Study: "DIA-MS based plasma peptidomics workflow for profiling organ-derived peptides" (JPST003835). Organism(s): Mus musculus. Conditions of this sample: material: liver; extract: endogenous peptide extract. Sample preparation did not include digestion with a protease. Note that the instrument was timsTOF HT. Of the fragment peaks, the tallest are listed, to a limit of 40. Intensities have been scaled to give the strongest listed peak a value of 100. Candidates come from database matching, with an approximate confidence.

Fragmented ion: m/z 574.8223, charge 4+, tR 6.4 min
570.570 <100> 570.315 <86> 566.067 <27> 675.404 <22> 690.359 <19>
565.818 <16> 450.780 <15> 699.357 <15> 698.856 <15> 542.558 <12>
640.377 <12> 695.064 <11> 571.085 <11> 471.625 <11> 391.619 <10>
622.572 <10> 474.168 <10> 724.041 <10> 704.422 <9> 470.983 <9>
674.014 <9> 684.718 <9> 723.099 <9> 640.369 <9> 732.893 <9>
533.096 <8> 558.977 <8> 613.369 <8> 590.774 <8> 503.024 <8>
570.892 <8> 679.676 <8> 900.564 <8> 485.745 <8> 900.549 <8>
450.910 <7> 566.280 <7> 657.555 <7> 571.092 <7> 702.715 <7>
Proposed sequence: ESEKSAKEKELHPKTQSVLK, 60% or other, 40%
Observed mass: 2295.260 Da
Ions assigned: {"y_8++": 450.78, "y_19++++": 542.56, "parent-H2O++++": 570.32, "parent-H2O++++ isotope": 570.57, "y_11++": 640.37, "y_6": 675.40, "b_12++": 698.86, "b_12++ isotope": 699.36, "y_12++": 704.42, "y_8": 900.55}